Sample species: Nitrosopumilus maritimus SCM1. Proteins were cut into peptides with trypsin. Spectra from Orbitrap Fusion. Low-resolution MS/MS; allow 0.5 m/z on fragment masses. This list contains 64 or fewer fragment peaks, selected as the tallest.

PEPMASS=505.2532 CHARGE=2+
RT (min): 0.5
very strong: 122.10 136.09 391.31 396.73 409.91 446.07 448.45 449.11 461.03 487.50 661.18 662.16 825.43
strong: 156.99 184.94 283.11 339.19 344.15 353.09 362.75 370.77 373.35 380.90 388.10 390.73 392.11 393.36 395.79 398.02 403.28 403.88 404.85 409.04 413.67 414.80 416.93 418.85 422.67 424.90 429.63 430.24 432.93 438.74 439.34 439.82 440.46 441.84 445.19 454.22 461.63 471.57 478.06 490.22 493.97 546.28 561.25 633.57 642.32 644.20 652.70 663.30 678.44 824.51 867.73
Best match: SPYTASQGAK (99%)
Mods: none
Molecular formula: C43H68N12O16
Matched intensity: 20%
Bond coverage: 5 of 9
From protein: Short-chain dehydrogenase/reductase SDR (Nmar_1043, A9A3K7)
Residues: 164-173
Observed mass: 1008.492 Da
Residues the ladder does not order: S1-P2, Q7-K10
Fragment assignments: {"136.09": "imm(Y)", "156.99": "a2", "184.94": "b2", "403.28": "y4", "449.11": "b4", "490.22": "y5", "561.25": "y6", "662.16": "y7", "663.30": "y7 13C", "825.43": "y8"}